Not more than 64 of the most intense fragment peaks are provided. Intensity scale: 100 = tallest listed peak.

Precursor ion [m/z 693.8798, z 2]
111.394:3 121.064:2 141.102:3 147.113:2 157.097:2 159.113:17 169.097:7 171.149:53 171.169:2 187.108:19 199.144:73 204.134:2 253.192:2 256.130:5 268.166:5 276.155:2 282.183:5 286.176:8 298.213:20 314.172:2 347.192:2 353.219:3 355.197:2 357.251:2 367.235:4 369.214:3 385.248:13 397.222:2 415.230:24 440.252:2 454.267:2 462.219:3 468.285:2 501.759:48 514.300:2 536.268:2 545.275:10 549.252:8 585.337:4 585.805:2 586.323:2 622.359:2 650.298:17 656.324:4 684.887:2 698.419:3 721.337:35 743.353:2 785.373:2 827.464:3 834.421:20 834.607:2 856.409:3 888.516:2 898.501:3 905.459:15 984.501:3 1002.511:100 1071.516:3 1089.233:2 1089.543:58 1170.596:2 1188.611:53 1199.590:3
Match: VVVSPAIATSDAEK, 99%
Elemental formula: C60H103N15O22
Monoisotopic mass: 1385.7402 Da
Precursor mass error: +3.5 ppm
Taxon: Cellulophaga lytica
Residues whose order the peaks leave open: none
Matched peaks:
mz,ion
147.11,y1+ +K
276.16,y2+ +E
347.19,y3+ +A
462.22,y4+ +D
549.25,y5+ +S
650.30,y6+ +T
721.34,y7+ +A
834.42,y8+ +I
905.46,y9+ +A
1002.51,y10+ +P
501.76,y10++
1089.54,y11+ +S
545.28,y11++
1188.61,y12+ +V
199.14,b2+ +VV
298.21,b3+ +V
385.25,b4+ +S
984.50,y10-H2O+
536.27,y11-H2O++
1170.60,y12-H2O+
585.81,y12-H2O++
367.24,b4-H2O+
171.15,a2+
357.25,a4+
141.10,internal PA-CO
169.10,internal PA
256.13,internal SPA
268.17,internal VVS-H2O
282.18,internal PAI
286.18,internal VVS
353.22,internal PAIA
355.20,internal VSPA
369.21,internal SPAI
454.27,internal PAIAT
Probable co-eluting peptide: SVGDEAEIAVPNGK [z=2] - b2+ 187.11, y2+ 204.13, y4+ 415.23, y5+ 514.30, y6+ 585.34, y7+ 698.42, y8+ 827.46, y9+ 898.50, y12+ 1199.59

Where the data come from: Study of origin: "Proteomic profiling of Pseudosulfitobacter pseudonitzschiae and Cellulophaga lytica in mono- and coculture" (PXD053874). Species listed for the study: Cellulophaga lytica and Pseudosulfitobacter pseudonitzschiae. Proteins were subjected to digestion with trypsin. Fragment spectra were generated by HCD and measured on Orbitrap Exploris 480.